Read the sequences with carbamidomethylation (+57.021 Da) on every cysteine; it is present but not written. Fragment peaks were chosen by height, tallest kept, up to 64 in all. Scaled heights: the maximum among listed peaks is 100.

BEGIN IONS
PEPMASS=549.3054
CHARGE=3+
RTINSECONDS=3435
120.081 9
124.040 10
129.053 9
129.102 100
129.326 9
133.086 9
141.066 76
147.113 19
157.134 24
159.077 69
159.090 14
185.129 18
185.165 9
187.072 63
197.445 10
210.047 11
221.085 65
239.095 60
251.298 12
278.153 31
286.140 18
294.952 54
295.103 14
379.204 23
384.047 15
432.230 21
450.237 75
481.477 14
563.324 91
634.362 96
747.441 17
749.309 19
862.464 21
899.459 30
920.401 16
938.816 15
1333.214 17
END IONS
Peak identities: 147.113 = y1; 278.153 = y2; 379.204 = y3; 450.237 = y4; 563.324 = y5; 634.362 = y6; 747.441 = y7; 862.464 = y8; 187.072 = b2; 286.140 = b3; 899.459 = b8; 129.102 = y1-H2O; 432.230 = y4-H2O; 159.077 = a2; 157.134 = internal IA-CO; 185.129 = internal IA; 159.090 = immonium W
Top hit: GEVIKAWDIAIATMK
Probability: 99%
Elemental formula: C75H124N18O21S
Monoisotopic mass: 1644.8909 Da
Mass error: +2.1 ppm
Share of listed intensity explained: 62%
Bonds covered: 10 of 14
Source protein: Peptidyl-prolyl cis-trans isomerase FKBP4 (FKBP4, Q02790)
Measured neutral mass: 1644.894 Da

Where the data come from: Sample from Homo sapiens. Proteolysis: trypsin. Fragment ions were generated by HCD.